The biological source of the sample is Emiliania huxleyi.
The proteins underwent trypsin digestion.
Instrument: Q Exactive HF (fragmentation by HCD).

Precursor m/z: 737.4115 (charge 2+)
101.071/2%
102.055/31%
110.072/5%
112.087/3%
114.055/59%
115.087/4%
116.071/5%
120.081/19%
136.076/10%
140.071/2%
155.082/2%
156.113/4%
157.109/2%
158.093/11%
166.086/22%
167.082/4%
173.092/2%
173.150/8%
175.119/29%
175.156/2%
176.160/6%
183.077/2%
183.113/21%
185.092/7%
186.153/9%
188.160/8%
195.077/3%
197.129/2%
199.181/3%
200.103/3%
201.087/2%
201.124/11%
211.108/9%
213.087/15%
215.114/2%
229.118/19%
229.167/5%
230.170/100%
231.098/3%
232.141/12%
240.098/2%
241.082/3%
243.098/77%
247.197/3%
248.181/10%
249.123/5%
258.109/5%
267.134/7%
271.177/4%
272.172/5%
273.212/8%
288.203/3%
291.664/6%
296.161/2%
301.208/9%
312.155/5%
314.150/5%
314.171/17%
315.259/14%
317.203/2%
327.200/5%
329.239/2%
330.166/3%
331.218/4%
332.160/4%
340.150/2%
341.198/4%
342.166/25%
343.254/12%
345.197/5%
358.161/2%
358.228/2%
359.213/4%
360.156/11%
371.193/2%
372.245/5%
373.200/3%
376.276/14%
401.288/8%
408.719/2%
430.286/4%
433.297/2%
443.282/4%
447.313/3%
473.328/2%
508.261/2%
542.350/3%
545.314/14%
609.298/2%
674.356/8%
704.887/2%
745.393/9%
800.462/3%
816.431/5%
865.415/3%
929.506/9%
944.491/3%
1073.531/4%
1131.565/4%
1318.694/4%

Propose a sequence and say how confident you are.
[TMT6plex]-ISDEAAQELIR
Estimated probability: 0.99
Close rivals: none in contention

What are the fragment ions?
| m/z | ion |
|---|---|
| 101.07 | imm. Q |
| 102.06 | imm. E |
| 112.09 | imm. R-NH3 |
| 157.11 | y1-H2O |
| 158.09 | y1-NH3 |
| 175.12 | y1 |
| 230.17 | cleaved tag |
| 271.18 | y2-NH3 |
| 288.20 | y2 |
| 315.26 | a1 |
| 343.25 | b1 |
| 401.29 | y3 |
| 430.29 | b2 |
| 545.31 | b3 |
| 674.36 | b4 |
| 745.39 | b5 |
| 800.46 | y7 |
| 816.43 | b6 |
| 929.51 | y8 |
| 944.49 | b7 |
| 1073.53 | b8 |
| 1131.57 | y10 |

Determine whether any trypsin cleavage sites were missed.
No missed cleavages.